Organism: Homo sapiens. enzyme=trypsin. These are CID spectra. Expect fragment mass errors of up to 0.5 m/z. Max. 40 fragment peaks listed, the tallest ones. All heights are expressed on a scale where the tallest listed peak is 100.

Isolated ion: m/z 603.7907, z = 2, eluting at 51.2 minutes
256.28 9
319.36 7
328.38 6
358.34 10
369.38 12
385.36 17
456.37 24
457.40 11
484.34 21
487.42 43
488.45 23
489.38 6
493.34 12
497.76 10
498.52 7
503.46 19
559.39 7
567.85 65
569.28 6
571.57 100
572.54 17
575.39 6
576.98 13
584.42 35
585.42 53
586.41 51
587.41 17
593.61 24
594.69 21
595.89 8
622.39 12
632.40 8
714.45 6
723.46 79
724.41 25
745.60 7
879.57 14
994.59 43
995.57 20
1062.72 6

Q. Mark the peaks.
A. 319.36 (y3 +SGR), 493.34 (y4 +C(+71.04)), 622.39 (y5 +E), 723.46 (y6 +T), 879.57 (y8 +GV), 994.59 (y9 +D), 497.76 (y9++), 328.38 (b3 +LVD), 385.36 (b4 +G), 484.34 (b5 +V), 585.42 (b6 +T), 714.45 (b7 +E), 456.37 (a5), 724.41 (y6 13C), 995.57 (y9 13C)

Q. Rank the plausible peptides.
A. LVDGVTEC(+71.04)SGR (0.90)

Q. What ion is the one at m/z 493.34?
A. The ion at m/z 493.34 is y4, corresponding to the last 4 residues (CSGR), charge 1+.

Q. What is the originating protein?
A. Scavenger receptor cysteine-rich type 1 protein M130 (CD163, Q86VB7), residues 268 to 278.

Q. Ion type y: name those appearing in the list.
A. y3, y4, y5, y6, y8 and y9.